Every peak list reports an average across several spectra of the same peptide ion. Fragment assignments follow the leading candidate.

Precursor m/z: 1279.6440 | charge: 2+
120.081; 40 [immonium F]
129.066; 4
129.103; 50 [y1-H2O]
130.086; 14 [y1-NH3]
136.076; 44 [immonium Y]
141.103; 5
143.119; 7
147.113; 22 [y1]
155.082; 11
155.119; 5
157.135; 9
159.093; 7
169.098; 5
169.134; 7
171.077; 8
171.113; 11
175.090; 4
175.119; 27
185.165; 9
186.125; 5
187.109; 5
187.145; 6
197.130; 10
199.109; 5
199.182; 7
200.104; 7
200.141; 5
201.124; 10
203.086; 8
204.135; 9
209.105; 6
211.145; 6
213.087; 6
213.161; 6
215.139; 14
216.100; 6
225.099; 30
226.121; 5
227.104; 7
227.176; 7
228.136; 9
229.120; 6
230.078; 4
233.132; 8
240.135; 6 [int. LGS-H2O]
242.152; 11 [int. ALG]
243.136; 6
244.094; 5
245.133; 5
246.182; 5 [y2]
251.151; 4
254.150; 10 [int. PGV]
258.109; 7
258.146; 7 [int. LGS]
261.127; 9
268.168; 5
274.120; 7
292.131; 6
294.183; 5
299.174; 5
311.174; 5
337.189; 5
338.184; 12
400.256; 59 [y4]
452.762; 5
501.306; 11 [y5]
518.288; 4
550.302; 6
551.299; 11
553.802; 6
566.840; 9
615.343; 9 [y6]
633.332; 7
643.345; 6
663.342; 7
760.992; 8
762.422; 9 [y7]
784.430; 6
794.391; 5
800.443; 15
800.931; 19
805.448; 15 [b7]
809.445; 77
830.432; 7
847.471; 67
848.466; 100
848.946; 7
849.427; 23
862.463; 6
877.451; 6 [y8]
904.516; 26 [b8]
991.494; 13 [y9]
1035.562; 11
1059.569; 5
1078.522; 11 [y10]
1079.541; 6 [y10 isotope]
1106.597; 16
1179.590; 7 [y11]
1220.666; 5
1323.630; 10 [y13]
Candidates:
1) KIAYDTLVM[+15.9949]ALGSTSNDFNTPGVK - 99%
Formula: C112H180N28O38S | Monoisotopic mass: 2557.2734 Da | Intensity explained: 32% | Bonds covered: 13 of 23 | From protein: Type II NADH:quinone oxidoreductase (ndh, P00393) | Protein's organism: Escherichia coli

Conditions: The biological material was derived from Escherichia coli. How were the ions fragmented? By HCD.